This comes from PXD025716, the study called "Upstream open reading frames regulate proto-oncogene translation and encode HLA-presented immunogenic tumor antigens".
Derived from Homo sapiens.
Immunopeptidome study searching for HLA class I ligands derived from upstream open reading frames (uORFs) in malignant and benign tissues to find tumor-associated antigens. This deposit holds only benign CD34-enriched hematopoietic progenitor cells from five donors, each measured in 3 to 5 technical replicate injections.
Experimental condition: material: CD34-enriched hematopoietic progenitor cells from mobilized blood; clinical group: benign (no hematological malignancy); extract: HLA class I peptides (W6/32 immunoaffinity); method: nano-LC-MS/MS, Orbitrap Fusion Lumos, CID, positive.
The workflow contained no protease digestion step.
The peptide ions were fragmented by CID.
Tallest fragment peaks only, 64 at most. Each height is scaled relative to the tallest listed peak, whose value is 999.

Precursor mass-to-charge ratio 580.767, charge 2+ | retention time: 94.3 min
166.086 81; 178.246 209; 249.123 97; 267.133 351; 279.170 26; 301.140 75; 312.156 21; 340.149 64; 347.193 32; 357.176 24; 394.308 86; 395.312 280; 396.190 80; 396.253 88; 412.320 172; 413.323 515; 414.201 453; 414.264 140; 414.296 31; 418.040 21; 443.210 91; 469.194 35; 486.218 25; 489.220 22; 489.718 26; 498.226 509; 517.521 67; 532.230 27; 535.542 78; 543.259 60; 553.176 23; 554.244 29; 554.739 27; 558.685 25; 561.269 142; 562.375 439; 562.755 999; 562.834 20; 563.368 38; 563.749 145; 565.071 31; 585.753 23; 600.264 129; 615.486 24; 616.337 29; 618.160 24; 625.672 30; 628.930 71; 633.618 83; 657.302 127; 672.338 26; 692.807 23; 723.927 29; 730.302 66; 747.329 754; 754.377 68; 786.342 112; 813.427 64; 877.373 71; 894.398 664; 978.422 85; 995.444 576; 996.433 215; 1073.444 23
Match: QEVENFFTF
Posterior probability: 99%
Molecular formula: C55H73N11O17; Intensity explained: 44%; Taxon: Homo sapiens; Precursor neutral mass: 1159.519 Da; Residues whose order the peaks leave open: Q1-V3
What each peak is: 747.329: b6, 894.398: b7, 995.444: b8, 414.201: y3, 267.133: y2, 561.269: y4, 600.264: b5, 657.302: y5-H2O, 786.342: y6-H2O, 249.123: y2-H2O, 978.422: b8-NH3, 166.086: y1, 396.190: y3-H2O, 877.373: b7-NH3, 730.302: b6-NH3, 340.149: b3-NH3, 543.259: y4-H2O, 469.194: b4-NH3, 486.218: b4, 357.176: b3